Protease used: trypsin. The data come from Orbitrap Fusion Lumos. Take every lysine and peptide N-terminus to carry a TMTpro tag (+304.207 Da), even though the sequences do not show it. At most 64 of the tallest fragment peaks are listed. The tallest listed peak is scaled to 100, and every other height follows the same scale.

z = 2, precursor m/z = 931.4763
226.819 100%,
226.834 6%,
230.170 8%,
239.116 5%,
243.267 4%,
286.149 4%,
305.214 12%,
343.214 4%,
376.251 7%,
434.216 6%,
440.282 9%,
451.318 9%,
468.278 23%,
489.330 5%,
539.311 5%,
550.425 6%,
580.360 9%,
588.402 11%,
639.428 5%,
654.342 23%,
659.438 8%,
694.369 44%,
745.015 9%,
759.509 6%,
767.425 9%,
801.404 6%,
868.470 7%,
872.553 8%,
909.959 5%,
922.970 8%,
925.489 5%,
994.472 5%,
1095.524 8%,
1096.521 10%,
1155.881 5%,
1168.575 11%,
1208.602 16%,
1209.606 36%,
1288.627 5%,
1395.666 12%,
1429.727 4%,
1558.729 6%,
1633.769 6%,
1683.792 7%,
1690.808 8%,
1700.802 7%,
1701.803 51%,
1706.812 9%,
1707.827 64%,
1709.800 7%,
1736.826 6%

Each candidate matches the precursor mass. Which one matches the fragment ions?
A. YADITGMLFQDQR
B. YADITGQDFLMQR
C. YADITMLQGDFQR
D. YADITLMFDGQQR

Best fit: B
The b and y ions that match come to 9 for A, 12 for B, 8 for C and 8 for D.

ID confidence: firm, 99%
Fragment matches: 286.149 y2-NH3, 305.214 cleaved tag, 434.216 y3, 440.282 a1, 468.278 b1, 539.311 b2, 654.342 b3, 694.369 y5, 767.425 b4, 868.470 b5, 922.970 precursor-NH3²⁺, 925.489 b6, 994.472 y8, 1095.524 y9, 1096.521 y9+i, 1168.575 b8, 1208.602 y10